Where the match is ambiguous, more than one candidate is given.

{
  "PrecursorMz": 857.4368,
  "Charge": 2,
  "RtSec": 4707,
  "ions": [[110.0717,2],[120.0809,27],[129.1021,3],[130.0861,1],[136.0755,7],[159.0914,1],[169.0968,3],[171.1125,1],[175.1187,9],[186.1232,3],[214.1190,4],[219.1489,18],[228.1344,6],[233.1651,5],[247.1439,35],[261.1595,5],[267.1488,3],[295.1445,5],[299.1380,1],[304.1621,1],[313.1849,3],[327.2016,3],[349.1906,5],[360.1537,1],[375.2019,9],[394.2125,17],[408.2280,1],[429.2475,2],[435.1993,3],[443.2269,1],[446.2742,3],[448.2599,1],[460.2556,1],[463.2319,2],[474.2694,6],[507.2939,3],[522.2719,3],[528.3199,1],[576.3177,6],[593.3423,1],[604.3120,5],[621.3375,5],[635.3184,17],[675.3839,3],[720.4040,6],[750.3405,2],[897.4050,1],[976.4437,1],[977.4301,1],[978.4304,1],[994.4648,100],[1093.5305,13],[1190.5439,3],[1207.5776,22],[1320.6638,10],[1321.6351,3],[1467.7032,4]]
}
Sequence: VFFLNVPFDSIMER
ID confidence: confident, 99%
Elemental formula: C81H120N18O21S; Monoisotopic mass: 1712.8596 Da; From protein: Adenylate kinase 8 (AK8, Q96MA6); Neutral mass: 1712.859 Da; Order not fixed by the main ion series: V1-F2, S10-I11
Marked peaks: 175.1187 y1 +R; 304.1621 y2 +E; 435.1993 y3 +M; 635.3184 y5 +SI; 750.3405 y6 +D; 897.4050 y7 +F; 994.4648 y8 +P; 1093.5305 y9 +V; 1207.5776 y10 +N; 1320.6638 y11 +L; 1467.7032 y12 +F; 247.1439 b2 +VF; 394.2125 b3 +F; 507.2939 b4 +L; 621.3375 b5 +N; 720.4040 b6 +V; 976.4437 y8-H2O; 977.4301 y8-NH3; 1190.5439 y10-NH3; 604.3120 b5-NH3; 219.1489 a2; 593.3423 a5; 186.1232 NV-CO internal; 214.1190 NV internal; 228.1344 LN internal; 233.1651 FL-CO internal; 261.1595 FL internal; 267.1488 FF-CO internal; 295.1445 FF internal; 327.2016 LNV internal; 360.1537 PFD internal; 375.2019 FLN internal; 408.2280 FFL internal; 474.2694 FLNV internal; 522.2719 FFLN internal; 120.0809 imm F; 978.4304 y8-NH3 iso1

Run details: organism=Homo sapiens. Conditions of this sample: material: ejaculated spermatozoa. The enzyme used for digestion was trypsin. These are HCD spectra.